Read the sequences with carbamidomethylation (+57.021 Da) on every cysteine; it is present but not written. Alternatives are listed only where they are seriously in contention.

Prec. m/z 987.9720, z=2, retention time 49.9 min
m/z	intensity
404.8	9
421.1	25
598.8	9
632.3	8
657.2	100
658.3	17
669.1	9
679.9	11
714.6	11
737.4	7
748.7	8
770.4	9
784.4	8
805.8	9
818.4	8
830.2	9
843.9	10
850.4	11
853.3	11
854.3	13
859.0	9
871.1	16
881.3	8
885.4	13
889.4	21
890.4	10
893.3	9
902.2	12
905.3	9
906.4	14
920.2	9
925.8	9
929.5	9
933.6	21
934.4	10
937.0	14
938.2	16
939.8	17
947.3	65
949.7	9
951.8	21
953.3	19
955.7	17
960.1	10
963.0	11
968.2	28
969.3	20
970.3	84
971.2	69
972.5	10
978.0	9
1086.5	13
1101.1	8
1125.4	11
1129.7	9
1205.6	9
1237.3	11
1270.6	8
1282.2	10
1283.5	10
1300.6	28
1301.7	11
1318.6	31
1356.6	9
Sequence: DSTTASAALANSDLPGPGSSR
ID confidence: fairly confident
PTMs: none
Formula: C79H131N25O34
Cleavages seen: 7 of 20
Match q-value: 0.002
Measured neutral mass: 1973.929 Da
Residues whose order the peaks leave open: D1-A8, P15-R21
Peak labels: 657.2 is y7 | 658.3 is y7 13C | 770.4 is y8 | 818.4 is b9 | 885.4 is y9 | 889.4 is b10 | 890.4 is b10 13C | 972.5 is y10 | 1086.5 is y11 | 1205.6 is b13 | 1270.6 is y13 | 1300.6 is b14-H2O | 1301.7 is b14-H2O 13C | 1318.6 is b14

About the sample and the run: The protein sample was treated with trypsin for digestion. The spectra were recorded with CID fragmentation. The fragment scans are low resolution (about ±0.5 m/z).